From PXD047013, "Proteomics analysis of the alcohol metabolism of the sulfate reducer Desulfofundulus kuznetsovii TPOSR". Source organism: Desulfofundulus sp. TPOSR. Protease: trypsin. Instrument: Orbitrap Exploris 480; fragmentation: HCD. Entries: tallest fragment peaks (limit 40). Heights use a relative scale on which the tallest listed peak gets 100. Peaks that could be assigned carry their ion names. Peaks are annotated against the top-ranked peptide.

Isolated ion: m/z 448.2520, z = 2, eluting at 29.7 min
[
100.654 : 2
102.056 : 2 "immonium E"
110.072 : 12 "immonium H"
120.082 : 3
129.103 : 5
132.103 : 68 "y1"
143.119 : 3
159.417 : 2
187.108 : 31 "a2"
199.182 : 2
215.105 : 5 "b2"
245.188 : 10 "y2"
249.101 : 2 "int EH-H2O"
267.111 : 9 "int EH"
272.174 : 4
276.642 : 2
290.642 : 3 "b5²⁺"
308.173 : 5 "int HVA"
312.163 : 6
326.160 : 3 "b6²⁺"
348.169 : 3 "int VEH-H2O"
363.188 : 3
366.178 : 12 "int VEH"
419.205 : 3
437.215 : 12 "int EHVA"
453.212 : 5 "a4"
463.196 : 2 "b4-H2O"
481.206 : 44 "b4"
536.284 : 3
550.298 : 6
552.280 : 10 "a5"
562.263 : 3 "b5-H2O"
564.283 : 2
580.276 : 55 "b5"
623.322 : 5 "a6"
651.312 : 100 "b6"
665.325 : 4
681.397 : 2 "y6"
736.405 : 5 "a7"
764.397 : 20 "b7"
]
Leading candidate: DVEHVALL (95%)
Modified residues: none
Chemical formula: C40H66N10O13
Error: +9.3 ppm
Matched intensity: 90%
Cleavages seen: 5 of 7
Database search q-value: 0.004
Cleavage: one end was not made by the enzyme